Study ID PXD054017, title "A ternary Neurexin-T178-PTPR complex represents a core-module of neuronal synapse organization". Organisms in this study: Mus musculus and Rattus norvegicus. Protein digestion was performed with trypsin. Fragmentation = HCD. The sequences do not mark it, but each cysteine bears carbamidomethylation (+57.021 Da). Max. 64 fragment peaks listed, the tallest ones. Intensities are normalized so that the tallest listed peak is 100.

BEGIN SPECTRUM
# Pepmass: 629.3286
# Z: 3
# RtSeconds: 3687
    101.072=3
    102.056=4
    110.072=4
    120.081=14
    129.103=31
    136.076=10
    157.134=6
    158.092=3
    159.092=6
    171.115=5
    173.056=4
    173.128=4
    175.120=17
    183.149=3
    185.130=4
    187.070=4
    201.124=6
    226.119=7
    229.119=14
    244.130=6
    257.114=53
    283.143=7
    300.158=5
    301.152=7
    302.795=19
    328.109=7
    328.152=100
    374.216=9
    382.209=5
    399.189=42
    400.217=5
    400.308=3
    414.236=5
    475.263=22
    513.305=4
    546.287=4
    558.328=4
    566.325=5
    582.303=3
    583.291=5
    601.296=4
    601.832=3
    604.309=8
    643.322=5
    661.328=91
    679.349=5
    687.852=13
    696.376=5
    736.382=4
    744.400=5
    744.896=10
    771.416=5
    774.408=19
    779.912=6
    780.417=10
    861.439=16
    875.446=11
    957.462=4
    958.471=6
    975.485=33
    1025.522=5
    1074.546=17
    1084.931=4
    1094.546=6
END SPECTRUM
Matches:
* (fo)-DLAALGDKVNSLGETAQR [90%]
Formula: C78H132N24O30 | Monoisotopic mass: 1884.9541 Da | Share of listed intensity explained: 77% | Bonds covered: 14 of 17 | Observed mass: 1884.964 Da
Assigned peaks: 328.152 = b3 | 661.328 = y6 | 257.114 = b2 | 399.189 = b4 | 975.485 = y9 | 475.263 = y4 | 774.408 = y7 | 1074.546 = y10 | 175.120 = y1 | 861.439 = y8 | 229.119 = a2 | 687.852 = y13++ | 744.896 = y14++ 13C | 780.417 = y15++ 13C | 374.216 = y3 | 604.309 = y5 | 301.152 = internal GDK | 244.130 = internal DK | 157.134 = internal LA-CO | 958.471 = y9-NH3 | 201.124 = internal SL | 1094.546 = b11-H2O | 779.912 = y15++ | 744.400 = y14++ | 414.236 = internal LGDK | 679.349 = y13-NH3++ | 300.158 = a3 | 400.217 = internal GDKV | 171.115 = internal LG | 1025.522 = b10 | 643.322 = y6-H2O | 185.130 = internal LA | 957.462 = y9-H2O | 173.128 = internal SL-CO | 173.056 = internal GD | 102.056 = imm. E | 187.070 = internal GE | 601.832 = y11++ | 158.092 = y1-NH3 | 101.072 = imm. Q